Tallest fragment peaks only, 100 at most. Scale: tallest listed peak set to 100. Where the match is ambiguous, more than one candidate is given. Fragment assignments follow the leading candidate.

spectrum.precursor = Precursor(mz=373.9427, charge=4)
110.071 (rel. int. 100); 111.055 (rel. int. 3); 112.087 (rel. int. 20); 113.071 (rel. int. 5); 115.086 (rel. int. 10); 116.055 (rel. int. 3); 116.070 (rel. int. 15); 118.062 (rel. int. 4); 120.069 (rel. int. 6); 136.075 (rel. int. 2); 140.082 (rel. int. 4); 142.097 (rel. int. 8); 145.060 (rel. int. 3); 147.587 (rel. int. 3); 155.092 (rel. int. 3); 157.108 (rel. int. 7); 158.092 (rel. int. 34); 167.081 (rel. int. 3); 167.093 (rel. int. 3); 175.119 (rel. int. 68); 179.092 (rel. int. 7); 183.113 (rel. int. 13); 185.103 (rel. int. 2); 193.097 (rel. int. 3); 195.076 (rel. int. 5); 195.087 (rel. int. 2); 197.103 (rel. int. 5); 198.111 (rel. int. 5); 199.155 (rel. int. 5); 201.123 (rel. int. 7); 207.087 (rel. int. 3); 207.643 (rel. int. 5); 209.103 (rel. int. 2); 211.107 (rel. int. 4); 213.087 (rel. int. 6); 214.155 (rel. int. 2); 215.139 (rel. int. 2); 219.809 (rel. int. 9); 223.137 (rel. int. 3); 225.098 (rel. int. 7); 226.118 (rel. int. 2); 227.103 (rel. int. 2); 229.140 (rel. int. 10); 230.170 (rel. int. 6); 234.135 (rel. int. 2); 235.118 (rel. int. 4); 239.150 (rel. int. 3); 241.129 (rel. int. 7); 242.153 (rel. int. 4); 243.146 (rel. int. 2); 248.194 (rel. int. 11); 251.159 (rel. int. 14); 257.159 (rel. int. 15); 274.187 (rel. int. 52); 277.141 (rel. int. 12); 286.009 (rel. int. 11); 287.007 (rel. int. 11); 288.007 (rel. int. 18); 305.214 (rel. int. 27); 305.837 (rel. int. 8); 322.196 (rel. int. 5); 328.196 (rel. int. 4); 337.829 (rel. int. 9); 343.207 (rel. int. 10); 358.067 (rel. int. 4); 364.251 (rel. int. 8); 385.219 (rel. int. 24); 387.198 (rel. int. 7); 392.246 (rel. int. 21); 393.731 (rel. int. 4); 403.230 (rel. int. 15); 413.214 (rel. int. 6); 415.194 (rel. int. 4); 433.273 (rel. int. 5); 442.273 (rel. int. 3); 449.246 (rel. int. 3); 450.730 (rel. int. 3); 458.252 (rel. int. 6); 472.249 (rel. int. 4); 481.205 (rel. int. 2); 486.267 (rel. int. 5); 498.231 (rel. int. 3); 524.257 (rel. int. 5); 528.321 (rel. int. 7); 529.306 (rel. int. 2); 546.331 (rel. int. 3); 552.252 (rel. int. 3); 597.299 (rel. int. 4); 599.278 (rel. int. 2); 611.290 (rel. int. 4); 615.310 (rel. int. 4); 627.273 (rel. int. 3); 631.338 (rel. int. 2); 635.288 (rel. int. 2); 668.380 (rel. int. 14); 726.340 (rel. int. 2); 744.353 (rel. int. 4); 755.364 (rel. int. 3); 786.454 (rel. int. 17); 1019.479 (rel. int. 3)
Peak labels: immonium H = 110.071, immonium R-NH3 = 112.087, y1-H2O = 157.108, y1-NH3 = 158.092, y1 = 175.119, b3+++ = 229.140, y2-NH3 = 257.159, y2 = 274.187, whole tag = 305.214, b3++ = 343.207, a1 = 364.251, y3-H2O = 385.219, b1 = 392.246, y3 = 403.230, int REE = 415.194, b5++ = 472.249, y4-CH4SO = 486.267, b2 = 529.306, int HREE = 552.252, y5-CH4SO = 615.310, b3-NH3 = 668.380, y6-CH4SO = 744.353
Likeliest peptide: [TMTpro]-SHREEM[Oxidation]EVR (prob. 99%)
Modifications: a TMTpro tag on the N-terminus and oxidation on M6
Calculated mass: 1491.7425 Da
Error: -0.5 ppm
Intensity explained: 53%
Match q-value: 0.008
From protein: Isoform 2 of Core-binding factor subunit beta (Cbfb, Q08024-2)
Protein positions: 159-167
Taxon: Mus musculus
Order not shown by the fragments: none

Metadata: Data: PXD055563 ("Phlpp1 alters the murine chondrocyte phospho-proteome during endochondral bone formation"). The sample was taken from Mus musculus. Sample conditions: material: chondrocytes; extract: total protein (unenriched); fraction: 08. Proteolytic enzyme: trypsin. These spectra were measured on Orbitrap Fusion Lumos.